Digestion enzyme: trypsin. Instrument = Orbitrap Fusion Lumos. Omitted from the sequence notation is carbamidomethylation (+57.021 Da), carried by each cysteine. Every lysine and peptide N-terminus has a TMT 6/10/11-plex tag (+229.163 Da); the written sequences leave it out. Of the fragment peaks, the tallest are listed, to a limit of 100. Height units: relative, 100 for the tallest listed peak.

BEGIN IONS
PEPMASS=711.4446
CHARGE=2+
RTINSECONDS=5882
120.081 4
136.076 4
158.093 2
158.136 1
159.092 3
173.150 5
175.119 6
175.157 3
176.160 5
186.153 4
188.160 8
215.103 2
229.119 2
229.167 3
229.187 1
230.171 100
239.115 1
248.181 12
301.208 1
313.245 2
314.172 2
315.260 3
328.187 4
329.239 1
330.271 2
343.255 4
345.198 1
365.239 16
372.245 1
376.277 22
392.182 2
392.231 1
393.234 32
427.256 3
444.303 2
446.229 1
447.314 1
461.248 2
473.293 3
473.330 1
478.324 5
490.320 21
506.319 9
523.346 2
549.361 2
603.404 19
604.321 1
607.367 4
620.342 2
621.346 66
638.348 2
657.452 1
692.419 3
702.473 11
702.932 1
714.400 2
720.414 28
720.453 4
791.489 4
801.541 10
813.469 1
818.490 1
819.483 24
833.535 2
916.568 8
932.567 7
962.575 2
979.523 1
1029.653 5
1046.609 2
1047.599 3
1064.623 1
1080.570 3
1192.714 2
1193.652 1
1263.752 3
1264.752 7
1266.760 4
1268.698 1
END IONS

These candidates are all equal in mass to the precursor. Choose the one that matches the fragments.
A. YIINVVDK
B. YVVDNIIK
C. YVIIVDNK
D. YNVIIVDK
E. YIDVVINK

The answer is E. Match counts for b and y ions: 6 for A, 4 for B, 6 for C, 4 for D and 14 for E.

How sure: 0.99
Annotation: tag ion = 230.171; b3 = 621.346; b1 = 393.234; b4 = 720.414; b5 = 819.483; y1 = 376.277; y2 = 490.320; y3 = 603.404; a1 = 365.239; y4 = 702.473; y5 = 801.541; b2 = 506.319; y6 = 916.568; b6 = 932.567; y7 = 1029.653; a2 = 478.324; IDV internal = 328.187; a5 = 791.489; imm. Y = 136.076; a4 = 692.419; IDVV internal = 427.256; y2-NH3 = 473.293; DVV internal = 314.172; b7 = 1046.609; ID internal = 229.119; DV internal = 215.103; precursor-NH3 2+ = 702.932